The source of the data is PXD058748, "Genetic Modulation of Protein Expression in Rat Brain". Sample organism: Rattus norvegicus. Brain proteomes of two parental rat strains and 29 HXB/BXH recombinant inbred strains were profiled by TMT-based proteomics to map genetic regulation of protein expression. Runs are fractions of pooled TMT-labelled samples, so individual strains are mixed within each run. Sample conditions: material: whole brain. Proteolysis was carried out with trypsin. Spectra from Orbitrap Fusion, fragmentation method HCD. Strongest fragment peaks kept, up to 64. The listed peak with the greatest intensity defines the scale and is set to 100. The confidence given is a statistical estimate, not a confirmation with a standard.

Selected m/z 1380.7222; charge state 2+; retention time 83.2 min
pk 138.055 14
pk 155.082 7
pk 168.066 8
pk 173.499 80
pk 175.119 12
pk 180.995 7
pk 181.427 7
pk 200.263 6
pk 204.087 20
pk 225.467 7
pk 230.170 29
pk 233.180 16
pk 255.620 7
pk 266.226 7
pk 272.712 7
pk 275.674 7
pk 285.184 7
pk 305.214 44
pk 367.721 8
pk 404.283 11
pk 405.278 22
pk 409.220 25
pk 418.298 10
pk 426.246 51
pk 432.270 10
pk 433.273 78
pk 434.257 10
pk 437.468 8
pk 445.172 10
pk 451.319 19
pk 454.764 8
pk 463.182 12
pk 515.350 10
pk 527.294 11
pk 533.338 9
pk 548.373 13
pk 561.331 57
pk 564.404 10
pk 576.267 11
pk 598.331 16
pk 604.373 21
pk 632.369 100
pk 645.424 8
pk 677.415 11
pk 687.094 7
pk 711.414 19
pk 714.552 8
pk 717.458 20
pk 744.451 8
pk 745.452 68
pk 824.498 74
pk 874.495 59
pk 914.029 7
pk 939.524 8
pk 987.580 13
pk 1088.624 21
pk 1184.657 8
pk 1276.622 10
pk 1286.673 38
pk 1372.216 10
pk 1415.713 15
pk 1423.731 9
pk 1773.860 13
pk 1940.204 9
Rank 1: (tmtpro)-QQAIELTQEEPYSDIIATPGPR
Confidence in the match: 99%
Mods: a TMTpro tag on the N-terminus | Elemental formula: C115[13C]7H195N29[15N]2O41 | Matched intensity: 65% | Source protein: RAD21 homolog (S. pombe) (Rad21, A0A8I6ANZ0) | Protein's organism: Rattus norvegicus | Stretches of unproven order: Q8-E9, P11-S13, P19-P21
Fragment matches: y1 = 175.119; y4 = 426.246; y5 = 527.294; y6 = 598.331; y7 = 711.414; y8 = 824.498; y9 = 939.524; y12 = 1286.673; y13 = 1415.713; y16 = 1773.860; b1 = 433.273; b2 = 561.331; b3 = 632.369; b4 = 745.452; b5 = 874.495; b6 = 987.580; b7 = 1088.624; y4-NH3 = 409.220; a1 = 405.278; a2 = 533.338; a3 = 604.373; a4 = 717.458; precursor-NH3++ = 1372.216; internal PG = 155.082; internal PYSD = 463.182; internal PYSDI = 576.267; tag ion = 305.214